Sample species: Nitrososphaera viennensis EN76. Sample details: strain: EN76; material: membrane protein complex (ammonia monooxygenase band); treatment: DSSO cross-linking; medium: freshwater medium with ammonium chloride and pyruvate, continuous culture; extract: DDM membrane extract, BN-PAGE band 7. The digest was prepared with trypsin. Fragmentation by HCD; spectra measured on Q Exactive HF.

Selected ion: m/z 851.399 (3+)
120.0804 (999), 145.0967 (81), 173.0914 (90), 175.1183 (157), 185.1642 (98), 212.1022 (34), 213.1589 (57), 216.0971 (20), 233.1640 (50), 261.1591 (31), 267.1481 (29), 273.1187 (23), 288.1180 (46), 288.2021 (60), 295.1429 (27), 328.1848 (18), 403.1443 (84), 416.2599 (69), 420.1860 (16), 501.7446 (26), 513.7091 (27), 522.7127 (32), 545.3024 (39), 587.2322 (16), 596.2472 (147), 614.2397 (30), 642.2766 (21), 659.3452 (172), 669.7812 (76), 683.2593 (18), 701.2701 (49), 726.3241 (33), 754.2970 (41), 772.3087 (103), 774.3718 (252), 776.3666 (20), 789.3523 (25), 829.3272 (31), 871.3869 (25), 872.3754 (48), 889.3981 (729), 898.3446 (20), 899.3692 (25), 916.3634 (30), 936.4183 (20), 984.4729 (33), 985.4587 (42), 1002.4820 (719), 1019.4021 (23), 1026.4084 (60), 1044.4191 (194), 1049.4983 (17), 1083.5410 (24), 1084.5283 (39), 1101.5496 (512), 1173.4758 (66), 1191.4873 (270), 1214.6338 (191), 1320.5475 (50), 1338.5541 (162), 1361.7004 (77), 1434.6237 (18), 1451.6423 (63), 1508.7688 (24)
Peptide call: TADDPNSAGSQFFIVLDDNEQIR, 0.99
Intensity explained: 93%
Bonds covered: 20 of 22
Source protein: dolichyl-phosphooligosaccharide-protein glycotransferase (NVIE_025270, A0A060HUN4)
Taxon: Nitrososphaera viennensis
Neutral mass: 2551.175 Da
Order not fixed by the main ion series: T1-A2, P5-N6
Annotated peaks:
immonium F	120.0804
a2	145.0967
b2	173.0914
y1	175.1183
int(IV-CO)	185.1642
int(PN)	212.1022
int(IV)	213.1589
int(SQ)	216.0971
int(FI-CO)	233.1640
int(FI)	261.1591
int(FF-CO)	267.1481
int(NSA)	273.1187
b3	288.1180
y2	288.2021
int(FF)	295.1429
int(VLD)	328.1848
b4	403.1443
y3	416.2599
int(GSQF)	420.1860
y8 2+	501.7446
y4	545.3024
b6	614.2397
y5	659.3452
b7-H2O	683.2593
b7	701.2701
b8-H2O	754.2970
b8	772.3087
y6	774.3718
b9	829.3272
y7-H2O	871.3869
y7-NH3	872.3754
y7	889.3981
b10-H2O	898.3446
b10	916.3634
y8-H2O	984.4729
y8-NH3	985.4587
y8	1002.4820
b11-H2O	1026.4084
b11	1044.4191
y9-H2O	1083.5410
y9-NH3	1084.5283
y9	1101.5496
b12-H2O	1173.4758
b12	1191.4873
y10	1214.6338
b13-H2O	1320.5475
b13	1338.5541
y11	1361.7004
b14-NH3	1434.6237
b14	1451.6423
y12	1508.7688